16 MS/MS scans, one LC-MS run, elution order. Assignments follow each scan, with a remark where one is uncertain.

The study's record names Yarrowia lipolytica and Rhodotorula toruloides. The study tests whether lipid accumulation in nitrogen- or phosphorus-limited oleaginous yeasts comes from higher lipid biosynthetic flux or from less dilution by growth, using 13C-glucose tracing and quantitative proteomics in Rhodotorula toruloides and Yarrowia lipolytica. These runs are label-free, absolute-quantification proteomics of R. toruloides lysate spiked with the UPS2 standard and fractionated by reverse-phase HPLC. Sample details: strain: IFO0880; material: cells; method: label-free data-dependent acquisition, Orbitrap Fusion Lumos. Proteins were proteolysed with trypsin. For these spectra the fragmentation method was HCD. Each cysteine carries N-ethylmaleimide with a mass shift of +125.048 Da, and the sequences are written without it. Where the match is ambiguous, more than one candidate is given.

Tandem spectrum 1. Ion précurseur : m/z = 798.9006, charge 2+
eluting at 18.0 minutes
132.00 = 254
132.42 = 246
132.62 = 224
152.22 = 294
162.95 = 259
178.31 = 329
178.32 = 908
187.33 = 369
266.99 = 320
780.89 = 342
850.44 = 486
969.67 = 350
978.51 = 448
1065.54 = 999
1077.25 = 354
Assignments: y7 850.44 | y9 978.51 | y10 1065.54
Peptide: STTEISGAPRPHESK 0.60; else something else 0.40

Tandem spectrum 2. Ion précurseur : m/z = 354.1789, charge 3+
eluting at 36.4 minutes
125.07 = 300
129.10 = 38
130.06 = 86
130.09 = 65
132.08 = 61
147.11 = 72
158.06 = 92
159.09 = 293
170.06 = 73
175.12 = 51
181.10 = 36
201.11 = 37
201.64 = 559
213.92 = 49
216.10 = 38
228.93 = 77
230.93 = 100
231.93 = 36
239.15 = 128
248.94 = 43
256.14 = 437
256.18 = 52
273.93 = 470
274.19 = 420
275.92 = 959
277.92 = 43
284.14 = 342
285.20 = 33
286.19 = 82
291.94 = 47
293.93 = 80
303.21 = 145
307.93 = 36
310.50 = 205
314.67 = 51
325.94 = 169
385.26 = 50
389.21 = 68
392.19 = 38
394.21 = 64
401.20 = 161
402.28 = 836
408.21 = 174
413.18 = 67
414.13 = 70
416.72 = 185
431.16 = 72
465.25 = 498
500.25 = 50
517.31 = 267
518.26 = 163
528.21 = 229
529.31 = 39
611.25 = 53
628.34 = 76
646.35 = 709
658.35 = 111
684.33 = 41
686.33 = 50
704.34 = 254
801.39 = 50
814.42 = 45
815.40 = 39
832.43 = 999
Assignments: y1 147.11 | y2 303.21 | y3 402.28 | y3++ 201.64 | y4 517.31 | y5 646.35 | y6 832.43 | y6++ 416.72 | y7++ 465.25 | y7+++ 310.50 | y1-H2O 129.10 | y1-NH3 130.09 | y2-H2O 285.20 | y2-NH3 286.19 | y3-NH3 385.26 | y5-H2O 628.34 | y5-H2O++ 314.67 | y6-H2O 814.42 | y6-NH3 815.40 | y6-NH3++ 408.21 | a2 201.11 | internal PW-CO 256.14 | internal VR 256.18 | internal PW 284.14 | internal PWE 413.18 | internal WED 431.16 | internal PWED 528.21 | imm(W) 159.09
Peptide: MPWEDVRK 0.99
Bond coverage: 7 of 7

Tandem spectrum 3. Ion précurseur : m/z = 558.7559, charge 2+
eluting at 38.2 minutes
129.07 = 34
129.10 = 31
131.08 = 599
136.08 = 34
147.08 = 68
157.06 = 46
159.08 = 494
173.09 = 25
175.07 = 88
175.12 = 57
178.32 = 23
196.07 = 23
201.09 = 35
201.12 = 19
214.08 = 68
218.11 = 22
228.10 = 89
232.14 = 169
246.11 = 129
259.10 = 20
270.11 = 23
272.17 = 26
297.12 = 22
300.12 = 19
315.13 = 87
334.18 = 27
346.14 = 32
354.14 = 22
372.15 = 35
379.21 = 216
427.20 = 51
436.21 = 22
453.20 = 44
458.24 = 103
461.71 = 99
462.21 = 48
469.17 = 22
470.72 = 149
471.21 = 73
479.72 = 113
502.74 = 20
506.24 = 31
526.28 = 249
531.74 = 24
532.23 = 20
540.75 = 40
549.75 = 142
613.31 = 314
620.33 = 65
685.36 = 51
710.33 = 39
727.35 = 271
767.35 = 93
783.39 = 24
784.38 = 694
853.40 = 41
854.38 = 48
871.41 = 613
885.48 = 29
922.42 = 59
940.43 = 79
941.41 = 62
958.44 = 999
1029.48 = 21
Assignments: y1 175.12 | y2 232.14 | y3 379.21 | y4 526.28 | y5 613.31 | y6 727.35 | y7 784.38 | y8 871.41 | y8++ 436.21 | y9 958.44 | y9++ 479.72 | y10 1029.48 | b2 159.08 | b3 246.11 | y6-NH3 710.33 | y7-NH3 767.35 | y8-H2O 853.40 | y8-NH3 854.38 | y8-H2O++ 427.20 | y9-H2O 940.43 | y9-NH3 941.41 | y9-H2O++ 470.72 | y9-NH3++ 471.21 | y10-H2O++ 506.24 | b3-H2O 228.10 | b4-H2O 315.13 | b5-H2O 372.15 | a2 131.08 | a3 218.11 | precursor-H2O++ 549.75 | internal SS-CO 147.08 | internal SS-H2O 157.06 | internal SS 175.07 | internal SGN 259.10 | internal SSGN 346.14
Peptide: SASSGNSFFGR 0.99
Bond coverage: 10 of 10

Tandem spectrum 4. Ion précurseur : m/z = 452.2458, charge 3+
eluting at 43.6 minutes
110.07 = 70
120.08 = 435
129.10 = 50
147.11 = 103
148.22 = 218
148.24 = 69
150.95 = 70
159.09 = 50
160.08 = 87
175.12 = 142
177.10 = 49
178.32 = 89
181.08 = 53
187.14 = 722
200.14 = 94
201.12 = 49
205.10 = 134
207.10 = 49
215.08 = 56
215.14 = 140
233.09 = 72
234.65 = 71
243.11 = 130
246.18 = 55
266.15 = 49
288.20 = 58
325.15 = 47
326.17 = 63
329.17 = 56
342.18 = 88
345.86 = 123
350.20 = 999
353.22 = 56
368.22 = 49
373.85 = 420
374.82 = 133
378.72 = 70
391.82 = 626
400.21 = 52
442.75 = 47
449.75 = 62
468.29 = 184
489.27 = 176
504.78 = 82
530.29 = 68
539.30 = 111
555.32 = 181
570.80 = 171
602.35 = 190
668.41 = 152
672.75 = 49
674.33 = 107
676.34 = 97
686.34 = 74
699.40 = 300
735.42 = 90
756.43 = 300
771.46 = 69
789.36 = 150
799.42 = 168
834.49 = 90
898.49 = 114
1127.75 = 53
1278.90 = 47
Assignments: y1 175.12 | y2 288.20 | y4 539.30 | y5 686.34 | y6 799.42 | y6++ 400.21 | y7 898.49 | y7++ 449.75 | y9++ 570.80 | b2 215.14 | y6-CH4SO 735.42 | y6-CH4SO++ 368.22 | y7-CH4SO 834.49 | a2 187.14 | internal NQV 342.18 | imm(H) 110.07
Peptide: TLNQVLM[Oxidation]NHIR 0.99
Bond coverage: 7 of 10

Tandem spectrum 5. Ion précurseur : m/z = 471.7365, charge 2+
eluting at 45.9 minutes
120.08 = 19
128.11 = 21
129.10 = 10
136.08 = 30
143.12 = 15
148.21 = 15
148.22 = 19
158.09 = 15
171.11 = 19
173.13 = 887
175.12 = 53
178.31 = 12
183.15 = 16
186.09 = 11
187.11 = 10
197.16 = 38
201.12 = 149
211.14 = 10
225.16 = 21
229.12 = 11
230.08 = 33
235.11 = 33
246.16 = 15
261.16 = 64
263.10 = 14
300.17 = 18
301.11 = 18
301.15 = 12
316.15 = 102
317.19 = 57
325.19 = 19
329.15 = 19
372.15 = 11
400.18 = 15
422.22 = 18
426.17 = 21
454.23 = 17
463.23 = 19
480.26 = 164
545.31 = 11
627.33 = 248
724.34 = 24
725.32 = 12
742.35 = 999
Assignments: y1 175.12 | y2 246.16 | y3 317.19 | y4 480.26 | y5 627.33 | y6 742.35 | b2 201.12 | b3 316.15 | y1-NH3 158.09 | y3-NH3 300.17 | y6-H2O 724.34 | y6-NH3 725.32 | a2 173.13 | internal YA 235.11 | internal DF 263.10 | internal DFY 426.17 | imm(F) 120.08 | imm(Y) 136.08
Peptide: SIDFYAAR 0.99
Bond coverage: 6 of 7

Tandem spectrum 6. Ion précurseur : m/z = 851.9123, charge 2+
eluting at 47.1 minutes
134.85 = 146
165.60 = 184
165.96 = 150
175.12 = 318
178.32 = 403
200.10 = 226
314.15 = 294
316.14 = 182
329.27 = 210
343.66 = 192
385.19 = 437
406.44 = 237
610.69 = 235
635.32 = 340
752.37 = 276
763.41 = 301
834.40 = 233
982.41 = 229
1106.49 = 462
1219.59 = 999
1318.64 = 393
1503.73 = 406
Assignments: y1 175.12 | y5 635.32 | y6 763.41 | y8 1106.49 | y9 1219.59 | y10 1318.64 | y12 1503.73 | y12++ 752.37 | b2 200.10 | b3 314.15 | b4 385.19
Peptide: AQNAVICDKPTFDR 0.99
Bond coverage: 8 of 13

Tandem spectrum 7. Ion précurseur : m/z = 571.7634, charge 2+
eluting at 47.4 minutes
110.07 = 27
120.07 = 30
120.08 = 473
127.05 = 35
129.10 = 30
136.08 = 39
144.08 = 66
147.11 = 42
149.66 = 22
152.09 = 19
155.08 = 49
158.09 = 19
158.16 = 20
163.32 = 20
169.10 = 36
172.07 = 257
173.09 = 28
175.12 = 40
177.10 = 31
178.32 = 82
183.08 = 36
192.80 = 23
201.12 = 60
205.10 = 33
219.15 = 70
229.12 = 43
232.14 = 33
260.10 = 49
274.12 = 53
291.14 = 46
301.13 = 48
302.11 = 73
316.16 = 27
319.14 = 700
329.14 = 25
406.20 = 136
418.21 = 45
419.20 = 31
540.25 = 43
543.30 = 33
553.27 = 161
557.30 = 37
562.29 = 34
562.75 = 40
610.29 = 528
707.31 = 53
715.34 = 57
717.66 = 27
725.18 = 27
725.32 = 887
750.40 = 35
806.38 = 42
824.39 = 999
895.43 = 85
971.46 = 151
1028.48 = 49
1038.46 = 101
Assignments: y1 175.12 | y2 232.14 | y4 406.20 | y5 553.27 | y6 610.29 | y7 725.32 | y8 824.39 | y9 971.46 | y10 1028.48 | b2 172.07 | b3 319.14 | b4 418.21 | y1-NH3 158.09 | y7-H2O 707.31 | y8-H2O 806.38 | b3-H2O 301.13 | b3-NH3 302.11 | a2 144.08 | a3 291.14 | internal GF-CO 177.10 | internal GF 205.10 | imm(F) 120.08
Peptide: NGFVDGFSSGR 0.99
Bond coverage: 9 of 10

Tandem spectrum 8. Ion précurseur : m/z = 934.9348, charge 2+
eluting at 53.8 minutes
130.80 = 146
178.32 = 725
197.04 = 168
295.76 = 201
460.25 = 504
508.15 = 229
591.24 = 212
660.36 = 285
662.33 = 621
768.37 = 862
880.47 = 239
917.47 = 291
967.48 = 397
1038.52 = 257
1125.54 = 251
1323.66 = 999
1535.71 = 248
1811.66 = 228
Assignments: y4 460.25 | y6 660.36 | y9 967.48 | y10 1038.52 | y11 1125.54 | y13 1323.66 | y13++ 662.33 | y15 1535.71 | y15++ 768.37
Peptide: FGEPDPTSASGYSLPSTR 0.90
Bond coverage: 7 of 17

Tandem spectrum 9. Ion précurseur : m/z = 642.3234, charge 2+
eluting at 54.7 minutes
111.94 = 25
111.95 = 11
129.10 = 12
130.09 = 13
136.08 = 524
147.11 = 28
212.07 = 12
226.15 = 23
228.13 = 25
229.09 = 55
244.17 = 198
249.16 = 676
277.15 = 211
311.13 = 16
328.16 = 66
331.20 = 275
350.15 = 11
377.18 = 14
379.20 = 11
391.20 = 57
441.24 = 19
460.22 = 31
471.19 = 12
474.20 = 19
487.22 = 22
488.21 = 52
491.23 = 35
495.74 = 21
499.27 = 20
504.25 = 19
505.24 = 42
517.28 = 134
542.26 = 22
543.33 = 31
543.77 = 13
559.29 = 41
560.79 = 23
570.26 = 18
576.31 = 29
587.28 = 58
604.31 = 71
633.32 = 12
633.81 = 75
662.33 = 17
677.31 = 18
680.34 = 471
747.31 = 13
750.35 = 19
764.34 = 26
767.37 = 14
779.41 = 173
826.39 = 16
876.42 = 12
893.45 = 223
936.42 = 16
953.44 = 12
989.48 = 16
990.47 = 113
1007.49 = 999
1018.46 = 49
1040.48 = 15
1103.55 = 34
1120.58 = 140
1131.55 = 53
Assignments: y1 147.11 | y2 244.17 | y3 331.20 | y4 517.28 | y5 680.34 | y6 779.41 | y7 893.45 | y8 1007.49 | y8++ 504.25 | y9 1120.58 | y9++ 560.79 | b2 277.15 | b3 391.20 | b4 505.24 | b5 604.31 | b6 767.37 | b7 953.44 | b8 1040.48 | y1-H2O 129.10 | y1-NH3 130.09 | y2-H2O 226.15 | y4-H2O 499.27 | y5-H2O 662.33 | y7-NH3 876.42 | y8-H2O 989.48 | y8-NH3 990.47 | y8-NH3++ 495.74 | y9-NH3 1103.55 | b4-H2O 487.22 | b4-NH3 488.21 | b5-NH3 587.28 | b6-NH3 750.35 | b7-NH3 936.42 | a2 249.16 | a5 576.31 | precursor-H2O++ 633.32 | precursor-NH3++ 633.81 | internal LN 228.13 | internal NN 229.09 | internal NNV 328.16 | internal YW 350.15 | internal NVY 377.18 | internal LNNV 441.24 | internal NNVY 491.23 | imm(Y) 136.08
Peptide: YLNNVYWSPK 0.99
Bond coverage: 9 of 9

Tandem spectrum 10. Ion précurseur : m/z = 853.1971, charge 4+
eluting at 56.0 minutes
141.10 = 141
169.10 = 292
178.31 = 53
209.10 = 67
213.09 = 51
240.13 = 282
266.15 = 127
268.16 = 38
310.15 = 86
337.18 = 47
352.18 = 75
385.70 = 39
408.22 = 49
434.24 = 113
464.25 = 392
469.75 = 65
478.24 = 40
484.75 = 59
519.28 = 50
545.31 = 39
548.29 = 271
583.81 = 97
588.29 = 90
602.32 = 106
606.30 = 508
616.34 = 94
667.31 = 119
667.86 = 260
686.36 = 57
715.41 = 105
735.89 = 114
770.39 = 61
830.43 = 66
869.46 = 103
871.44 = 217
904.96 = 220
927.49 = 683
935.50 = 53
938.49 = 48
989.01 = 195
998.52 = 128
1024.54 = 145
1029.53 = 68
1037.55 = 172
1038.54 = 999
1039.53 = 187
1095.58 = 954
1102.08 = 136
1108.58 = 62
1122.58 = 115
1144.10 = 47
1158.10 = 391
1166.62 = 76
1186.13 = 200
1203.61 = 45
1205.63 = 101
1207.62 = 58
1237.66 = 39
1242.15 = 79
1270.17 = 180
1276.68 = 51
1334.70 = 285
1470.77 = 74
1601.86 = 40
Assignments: y4 545.31 | y5 616.34 | y6 715.41 | y7 830.43 | y8 927.49 | y8++ 464.25 | y9 998.52 | y10 1095.58 | y10++ 548.29 | y11 1166.62 | y11++ 583.81 | y12 1237.66 | y13 1334.70 | y13++ 667.86 | y16 1601.86 | y22++ 1102.08 | y24++ 1186.13 | y26++ 1270.17 | y29+++ 935.50 | b2 209.10 | b3 310.15 | b5 478.24 | b6 606.30 | b7++ 352.18 | b9 871.44 | b10++ 484.75 | b11 1039.53 | b13 1207.62 | b19++ 904.96 | b21++ 989.01 | b22++ 1038.54 | b24++ 1122.58 | b25++ 1158.10 | b27++ 1242.15 | b6-H2O 588.29 | b22-H2O++ 1029.53 | internal PA-CO 141.10 | internal PA 169.10 | internal PD 213.09 | internal APA 240.13 | internal PPA 266.15 | internal PAV 268.16 | internal PAPA 337.18 | internal PAAPA 408.22 | internal PPAPA 434.24
Peptide: HATPAQPPAPAPAPPAHAQPAVPAAPAPDVAEQLR 0.99
Bond coverage: 21 of 34

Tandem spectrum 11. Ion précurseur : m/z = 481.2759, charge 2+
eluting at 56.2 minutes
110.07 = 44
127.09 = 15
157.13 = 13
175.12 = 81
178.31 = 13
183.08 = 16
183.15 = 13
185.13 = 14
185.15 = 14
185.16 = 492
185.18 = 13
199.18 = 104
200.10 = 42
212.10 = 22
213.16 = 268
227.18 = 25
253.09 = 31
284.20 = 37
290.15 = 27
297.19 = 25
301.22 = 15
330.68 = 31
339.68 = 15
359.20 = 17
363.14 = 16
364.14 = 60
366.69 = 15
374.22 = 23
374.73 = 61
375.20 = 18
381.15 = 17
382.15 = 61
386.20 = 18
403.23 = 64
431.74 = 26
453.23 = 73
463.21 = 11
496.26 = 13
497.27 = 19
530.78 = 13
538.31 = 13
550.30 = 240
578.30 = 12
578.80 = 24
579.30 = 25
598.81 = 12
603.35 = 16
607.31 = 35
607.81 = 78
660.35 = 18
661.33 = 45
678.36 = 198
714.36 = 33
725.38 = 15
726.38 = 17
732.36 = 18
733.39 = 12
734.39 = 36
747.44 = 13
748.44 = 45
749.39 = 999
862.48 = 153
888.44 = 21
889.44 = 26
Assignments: y1 175.12 | y2 290.15 | y3 403.23 | y4 550.30 | y5 678.36 | y5++ 339.68 | y6 749.39 | y6++ 375.20 | y7 862.48 | y7++ 431.74 | b2 213.16 | b3 284.20 | y3-NH3 386.20 | y5-H2O 660.35 | y5-NH3 661.33 | y5-H2O++ 330.68 | y6-NH3 732.36 | y6-NH3++ 366.69 | a2 185.16 | internal LA-CO 157.13 | internal LA 185.13 | internal AQ 200.10
Peptide: VLAQFLDR 0.99
Bond coverage: 7 of 7

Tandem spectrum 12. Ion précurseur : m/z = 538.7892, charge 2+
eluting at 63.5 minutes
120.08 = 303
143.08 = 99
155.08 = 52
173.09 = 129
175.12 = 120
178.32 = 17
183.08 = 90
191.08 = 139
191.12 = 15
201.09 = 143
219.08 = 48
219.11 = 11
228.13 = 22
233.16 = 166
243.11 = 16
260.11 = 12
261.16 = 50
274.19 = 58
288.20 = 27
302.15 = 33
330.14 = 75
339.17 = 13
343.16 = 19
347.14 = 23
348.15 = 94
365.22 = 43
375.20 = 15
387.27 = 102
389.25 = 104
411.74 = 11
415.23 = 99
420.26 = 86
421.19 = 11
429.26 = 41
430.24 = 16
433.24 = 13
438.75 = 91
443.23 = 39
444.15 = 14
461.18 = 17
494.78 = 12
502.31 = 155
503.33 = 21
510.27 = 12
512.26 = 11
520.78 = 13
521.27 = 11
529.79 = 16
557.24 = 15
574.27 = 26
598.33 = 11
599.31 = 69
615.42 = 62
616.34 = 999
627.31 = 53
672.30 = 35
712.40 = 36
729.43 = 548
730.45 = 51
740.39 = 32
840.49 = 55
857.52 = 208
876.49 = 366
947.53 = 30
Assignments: y1 175.12 | y2 274.19 | y3 387.27 | y5 616.34 | y6++ 365.22 | y7 876.49 | y7++ 438.75 | y8 947.53 | b2 201.09 | b3 348.15 | y5-H2O 598.33 | y5-NH3 599.31 | y6-NH3 712.40 | y7-NH3++ 430.24 | b2-H2O 183.08 | b3-H2O 330.14 | b4-H2O 443.23 | b6-H2O 672.30 | a2 173.09 | precursor-H2O++ 529.79 | internal AF-CO 191.12 | internal AF 219.11 | internal IN 228.13 | internal FI-CO 233.16 | internal FI 261.16 | internal IND 343.16 | internal FIN 375.20 | imm(F) 120.08
Peptide: EAFINDLVR 0.99
Bond coverage: 7 of 8

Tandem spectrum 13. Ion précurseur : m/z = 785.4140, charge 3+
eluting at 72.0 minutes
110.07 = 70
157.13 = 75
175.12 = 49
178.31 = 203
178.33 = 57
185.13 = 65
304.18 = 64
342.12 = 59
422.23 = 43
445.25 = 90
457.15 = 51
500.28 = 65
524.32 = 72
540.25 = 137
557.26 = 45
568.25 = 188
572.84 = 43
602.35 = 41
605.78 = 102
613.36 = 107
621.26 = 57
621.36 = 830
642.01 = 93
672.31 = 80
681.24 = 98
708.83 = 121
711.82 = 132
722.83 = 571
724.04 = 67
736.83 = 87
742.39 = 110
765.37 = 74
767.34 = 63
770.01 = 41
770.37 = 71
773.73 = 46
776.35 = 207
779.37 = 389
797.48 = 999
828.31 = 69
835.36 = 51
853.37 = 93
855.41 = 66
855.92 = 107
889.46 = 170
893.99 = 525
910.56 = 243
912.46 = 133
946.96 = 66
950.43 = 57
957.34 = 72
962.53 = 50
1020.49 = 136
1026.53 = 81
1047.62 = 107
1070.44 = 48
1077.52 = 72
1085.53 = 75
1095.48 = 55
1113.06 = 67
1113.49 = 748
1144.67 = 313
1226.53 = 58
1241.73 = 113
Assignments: y1 175.12 | y7 797.48 | y8 910.56 | y9 1047.62 | y9++ 524.32 | y10 1144.67 | y10++ 572.84 | y11 1241.73 | y11++ 621.36 | y16++ 893.99 | y17++ 962.53 | y19++ 1085.53 | y19+++ 724.04 | b2 185.13 | b5 568.25 | b8 853.37 | b9 950.43 | b10 1113.49 | b10++ 557.26 | b11++ 605.78 | b13++ 722.83 | b14++ 779.37 | b8-H2O 835.36 | b10-H2O 1095.48 | b14-H2O++ 770.37 | a2 157.13 | a5 540.25 | internal PPHL 445.25 | imm(H) 110.07
Peptide: ALMDHPTSPYPPHLPIALVER 0.99
Bond coverage: 11 of 20

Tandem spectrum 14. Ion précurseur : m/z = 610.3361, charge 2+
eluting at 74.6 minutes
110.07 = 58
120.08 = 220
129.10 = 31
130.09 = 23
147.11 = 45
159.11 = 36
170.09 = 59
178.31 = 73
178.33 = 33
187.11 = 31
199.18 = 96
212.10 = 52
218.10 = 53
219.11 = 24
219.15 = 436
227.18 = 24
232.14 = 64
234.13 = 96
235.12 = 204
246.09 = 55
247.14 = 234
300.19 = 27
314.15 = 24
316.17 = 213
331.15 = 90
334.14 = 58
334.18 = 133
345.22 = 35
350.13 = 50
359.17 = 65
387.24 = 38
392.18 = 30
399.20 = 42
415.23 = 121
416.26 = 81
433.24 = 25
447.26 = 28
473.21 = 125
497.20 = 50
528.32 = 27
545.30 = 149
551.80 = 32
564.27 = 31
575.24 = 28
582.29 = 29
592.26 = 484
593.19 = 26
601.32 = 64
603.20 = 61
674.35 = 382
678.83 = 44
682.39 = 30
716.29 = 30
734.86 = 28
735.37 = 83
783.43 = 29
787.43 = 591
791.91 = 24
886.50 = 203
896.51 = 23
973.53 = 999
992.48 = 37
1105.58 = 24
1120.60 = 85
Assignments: y2 232.14 | y3 345.22 | y4 416.26 | y5 545.30 | y6 674.35 | y7 787.43 | y8 886.50 | y9 973.53 | y10 1120.60 | b2 247.14 | b3 334.18 | b4 433.24 | y10-H2O++ 551.80 | b3-H2O 316.17 | b4-H2O 415.23 | b5-H2O 528.32 | a2 219.15 | internal SV-CO 159.11 | internal SV 187.11 | internal SVL 300.19 | internal FSVL 447.26 | imm(F) 120.08
Peptide: VFSVLEEAIGR 0.99
Bond coverage: 9 of 10

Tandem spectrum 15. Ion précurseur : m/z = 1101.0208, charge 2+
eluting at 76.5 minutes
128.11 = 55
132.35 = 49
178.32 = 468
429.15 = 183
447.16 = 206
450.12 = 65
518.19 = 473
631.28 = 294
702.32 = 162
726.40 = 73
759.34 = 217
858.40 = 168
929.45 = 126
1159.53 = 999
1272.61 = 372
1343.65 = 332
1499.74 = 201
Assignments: y10 1159.53 | y11 1272.61 | y12 1343.65 | y14 1499.74 | b4 447.16 | b5 518.19 | b6 631.28 | b7 702.32 | b8 759.34 | b9 858.40 | b10 929.45 | b4-H2O 429.15
Peptide: [Acetyl]-MDSAALAGVAIPQQEANESEK 0.90
Bond coverage: 8 of 20

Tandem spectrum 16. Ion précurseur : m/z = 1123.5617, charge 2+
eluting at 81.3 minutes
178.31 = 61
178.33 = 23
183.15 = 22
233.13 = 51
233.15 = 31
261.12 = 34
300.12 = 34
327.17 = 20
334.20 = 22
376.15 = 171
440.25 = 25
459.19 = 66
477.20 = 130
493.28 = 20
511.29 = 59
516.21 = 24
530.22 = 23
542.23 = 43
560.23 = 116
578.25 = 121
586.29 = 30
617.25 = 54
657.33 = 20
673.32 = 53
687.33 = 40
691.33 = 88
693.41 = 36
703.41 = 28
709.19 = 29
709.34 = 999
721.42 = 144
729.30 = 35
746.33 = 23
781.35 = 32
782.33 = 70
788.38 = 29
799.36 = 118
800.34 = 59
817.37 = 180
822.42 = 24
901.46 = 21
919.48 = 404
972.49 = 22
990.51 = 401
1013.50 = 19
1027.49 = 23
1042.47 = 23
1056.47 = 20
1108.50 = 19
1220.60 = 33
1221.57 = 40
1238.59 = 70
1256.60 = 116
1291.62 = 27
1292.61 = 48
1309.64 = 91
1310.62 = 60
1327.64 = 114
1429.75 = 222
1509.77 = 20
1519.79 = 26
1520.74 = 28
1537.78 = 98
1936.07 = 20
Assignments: y2 233.15 | y3 334.20 | y6 709.34 | y7 822.42 | y8 919.48 | y9 990.51 | y13 1429.75 | b7 746.33 | b8 817.37 | b10 1042.47 | b12 1256.60 | b13 1327.64 | b15 1537.78 | y6-H2O 691.33 | y8-H2O 901.46 | b7-NH3 729.30 | b8-H2O 799.36 | b8-NH3 800.34 | b12-H2O 1238.59 | b13-H2O 1309.64 | b13-NH3 1310.62 | b15-NH3 1520.74 | internal PY-CO 233.13 | internal PY 261.12 | internal PQT 327.17 | internal PYD 376.15 | internal PQTL 440.25 | internal PYDT 477.20 | internal PQTLA 511.29 | internal PYDTT 578.25 | internal PIPYD 586.29
Peptide: TVSTENNAPQTLAPIPYDTTI 0.90
Bond coverage: 9 of 20